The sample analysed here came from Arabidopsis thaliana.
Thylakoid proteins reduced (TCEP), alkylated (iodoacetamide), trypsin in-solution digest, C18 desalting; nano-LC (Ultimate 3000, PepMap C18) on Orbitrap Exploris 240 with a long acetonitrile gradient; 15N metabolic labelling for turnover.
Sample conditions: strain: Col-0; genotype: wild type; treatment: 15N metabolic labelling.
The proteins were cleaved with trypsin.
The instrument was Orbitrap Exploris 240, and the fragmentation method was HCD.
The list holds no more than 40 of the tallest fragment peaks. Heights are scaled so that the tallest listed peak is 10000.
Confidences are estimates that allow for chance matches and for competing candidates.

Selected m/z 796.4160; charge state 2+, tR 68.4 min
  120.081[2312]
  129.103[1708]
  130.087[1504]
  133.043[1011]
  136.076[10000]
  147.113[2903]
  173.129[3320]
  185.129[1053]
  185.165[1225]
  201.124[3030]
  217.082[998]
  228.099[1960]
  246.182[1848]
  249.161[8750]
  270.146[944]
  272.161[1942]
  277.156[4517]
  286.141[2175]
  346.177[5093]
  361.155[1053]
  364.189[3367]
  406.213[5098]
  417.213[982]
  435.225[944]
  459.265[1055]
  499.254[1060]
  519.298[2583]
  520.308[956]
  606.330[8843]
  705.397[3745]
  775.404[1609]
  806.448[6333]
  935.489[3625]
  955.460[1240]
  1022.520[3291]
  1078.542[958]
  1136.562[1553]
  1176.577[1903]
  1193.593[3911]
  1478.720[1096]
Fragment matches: 606.33 is y5, 806.45 is y7, 406.21 is y3, 1193.59 is y11, 705.40 is y6, 935.49 is y8, 173.13 is internal-TV-CO, 1022.52 is y9, 201.12 is internal-TV, 147.11 is y1, 519.30 is y4, 286.14 is b3, 246.18 is y2, 129.10 is y1-H2O, 1136.56 is y10, 130.09 is y1-NH3, 1478.72 is y14, 361.16 is internal-SLC(cam), 133.04 is immonium C(cam), 217.08 is internal-SE
First choice: LGDLGNSETVSLC(cam)VK
ID confidence: 90%
Other candidates: -
Mods: carbamidomethylation on C13
Explained intensity: 53%
Precursor neutral mass: 1590.817 Da
Residues whose order the peaks leave open: G2-D3